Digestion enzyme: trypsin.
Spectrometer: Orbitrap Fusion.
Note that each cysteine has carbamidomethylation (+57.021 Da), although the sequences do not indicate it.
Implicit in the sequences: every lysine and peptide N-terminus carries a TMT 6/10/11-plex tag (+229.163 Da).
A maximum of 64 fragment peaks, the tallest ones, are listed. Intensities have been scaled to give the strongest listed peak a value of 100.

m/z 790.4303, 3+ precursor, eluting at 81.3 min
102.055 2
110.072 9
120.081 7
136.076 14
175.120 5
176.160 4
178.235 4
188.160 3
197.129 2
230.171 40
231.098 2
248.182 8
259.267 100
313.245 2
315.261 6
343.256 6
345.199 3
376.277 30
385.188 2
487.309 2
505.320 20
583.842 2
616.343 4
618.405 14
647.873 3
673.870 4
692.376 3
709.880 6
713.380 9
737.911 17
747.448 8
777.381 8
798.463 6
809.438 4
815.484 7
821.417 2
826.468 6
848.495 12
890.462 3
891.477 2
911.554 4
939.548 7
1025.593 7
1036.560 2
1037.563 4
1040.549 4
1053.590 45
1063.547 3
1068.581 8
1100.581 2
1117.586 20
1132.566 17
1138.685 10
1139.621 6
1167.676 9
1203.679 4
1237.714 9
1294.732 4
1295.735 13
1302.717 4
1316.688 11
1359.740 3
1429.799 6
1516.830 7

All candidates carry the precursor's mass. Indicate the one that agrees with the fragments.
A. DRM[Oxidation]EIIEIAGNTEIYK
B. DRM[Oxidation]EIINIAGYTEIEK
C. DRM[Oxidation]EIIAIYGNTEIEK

B

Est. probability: 0.99
Identified fragments: Imm-E at 102.055; Imm-Y at 136.076; cleaved tag at 230.171; b1 at 345.199; y1 at 376.277; y2-H2O at 487.309; y2 at 505.320; y3 at 618.405; b4-CH4SO at 713.380; y4 at 747.448; b4 at 777.381; b5-CH4SO at 826.468; y5 at 848.495; b5 at 890.462; b6-CH4SO at 939.548; b7-CH4SO at 1053.590; y7 at 1068.581; b7 at 1117.586; y8 at 1139.621; b9-CH4SO at 1237.714; b10-CH4SO at 1294.732